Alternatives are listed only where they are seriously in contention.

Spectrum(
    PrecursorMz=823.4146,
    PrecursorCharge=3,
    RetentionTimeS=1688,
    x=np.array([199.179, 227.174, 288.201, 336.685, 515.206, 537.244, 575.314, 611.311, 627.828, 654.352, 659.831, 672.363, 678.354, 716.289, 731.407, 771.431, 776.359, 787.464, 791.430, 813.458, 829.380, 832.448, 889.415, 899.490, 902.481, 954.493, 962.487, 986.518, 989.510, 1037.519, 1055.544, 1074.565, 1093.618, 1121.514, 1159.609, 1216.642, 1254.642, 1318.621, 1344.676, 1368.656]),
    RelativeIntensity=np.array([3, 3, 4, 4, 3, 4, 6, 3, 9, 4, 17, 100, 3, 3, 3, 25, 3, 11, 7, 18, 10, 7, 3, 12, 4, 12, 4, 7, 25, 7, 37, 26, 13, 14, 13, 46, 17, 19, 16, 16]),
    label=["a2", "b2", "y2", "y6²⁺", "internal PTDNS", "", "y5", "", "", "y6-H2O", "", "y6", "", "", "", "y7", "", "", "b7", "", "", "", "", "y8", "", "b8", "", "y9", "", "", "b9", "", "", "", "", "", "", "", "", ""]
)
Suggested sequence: LLLNAEHYTPTDNSQVPTGEIR (confidence 0.99)
Mods: none
Mass error: -5.0 ppm
Matched intensity: 42%
Bond coverage: 10 of 21
Protein: Aldose 1-epimerase (PPAR00522_LOCUS17706, A0A7S0YNI9)
Neutral mass: 2467.222 Da
Residues the ladder does not order: L3-H7, P10-N13, T18-E20, I21-R22

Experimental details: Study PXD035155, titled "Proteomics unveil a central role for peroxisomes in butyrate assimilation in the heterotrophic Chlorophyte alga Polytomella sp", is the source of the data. Source organism: Polytomella sp. SAG 198.80. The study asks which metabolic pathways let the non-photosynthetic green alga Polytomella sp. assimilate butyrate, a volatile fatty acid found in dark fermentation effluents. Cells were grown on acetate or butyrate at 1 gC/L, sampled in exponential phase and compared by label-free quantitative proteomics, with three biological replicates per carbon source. The peptides come from proteins digested with trypsin. Mass spectrometer: Q Exactive HF.